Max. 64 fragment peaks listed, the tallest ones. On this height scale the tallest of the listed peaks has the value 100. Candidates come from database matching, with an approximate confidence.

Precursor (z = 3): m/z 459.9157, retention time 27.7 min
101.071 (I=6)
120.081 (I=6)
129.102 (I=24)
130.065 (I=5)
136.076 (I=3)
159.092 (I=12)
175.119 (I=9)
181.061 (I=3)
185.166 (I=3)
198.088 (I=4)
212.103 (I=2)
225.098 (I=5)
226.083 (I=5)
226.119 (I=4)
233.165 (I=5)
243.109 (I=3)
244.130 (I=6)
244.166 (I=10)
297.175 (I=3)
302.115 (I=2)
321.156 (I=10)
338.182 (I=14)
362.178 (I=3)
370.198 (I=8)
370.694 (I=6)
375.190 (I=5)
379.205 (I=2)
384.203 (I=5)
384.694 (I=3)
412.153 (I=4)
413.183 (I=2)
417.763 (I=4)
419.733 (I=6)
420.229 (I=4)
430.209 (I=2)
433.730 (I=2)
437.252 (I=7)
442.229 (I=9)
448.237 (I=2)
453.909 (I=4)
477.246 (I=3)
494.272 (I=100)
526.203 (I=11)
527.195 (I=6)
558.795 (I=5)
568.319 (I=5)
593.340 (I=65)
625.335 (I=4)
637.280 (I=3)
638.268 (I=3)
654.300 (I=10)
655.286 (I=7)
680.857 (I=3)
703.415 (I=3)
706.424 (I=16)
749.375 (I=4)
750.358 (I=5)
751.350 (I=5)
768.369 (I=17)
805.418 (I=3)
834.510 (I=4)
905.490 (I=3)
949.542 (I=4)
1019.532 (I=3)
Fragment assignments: 101.071 = a1 | 136.076 = imm Y | 159.092 = imm W | 175.119 = y1 | 225.098 = b2-H2O | 226.083 = b2-NH3 | 243.109 = b2 | 244.130 = internal DK | 297.175 = y5²⁺ | 302.115 = internal WD | 321.156 = y2-NH3 | 338.182 = y2 | 417.763 = y7²⁺ | 420.229 = y3-NH3 | 430.209 = internal WDK | 433.730 = b7-H2O²⁺ | 437.252 = y3 | 453.909 = prec-H2O³⁺ | 477.246 = y4-NH3 | 494.272 = y4 | 526.203 = b4-H2O | 527.195 = b4-NH3 | 568.319 = y9²⁺ | 593.340 = y5 | 625.335 = y10²⁺ | 654.300 = b5-H2O | 655.286 = b5-NH3 | 706.424 = y6 | 768.369 = b6-NH3 | 834.510 = y7 | 949.542 = y8
Plausible peptides: {"QNWDKIVGVYR": 0.99}
Modified residues: none
Chemical formula: C63H96N18O17
Monoisotopic mass: 1376.7201 Da
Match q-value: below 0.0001
Source protein: 30S ribosomal protein S1 (Amuc_0247, B2UME1)
Species: Akkermansia muciniphila
Precursor neutral mass: 1376.725 Da
Order not shown by the fragments: none

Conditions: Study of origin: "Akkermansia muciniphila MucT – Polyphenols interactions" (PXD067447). The material is from Akkermansia muciniphila ATCC BAA-835. Cell pellets lysed by sonication in Tris buffer, proteins reduced, alkylated and trypsin digested; peptides analysed by nanoLC-MS/MS on an nLC1000 with an Orbitrap Exploris 480. Sample details: strain: MucT (ATCC BAA-835); material: cells; medium: basal medium; treatment: vehicle control; time: 12 h. Protease: trypsin. MS2 spectra: HCD, acquired on Orbitrap Exploris 480.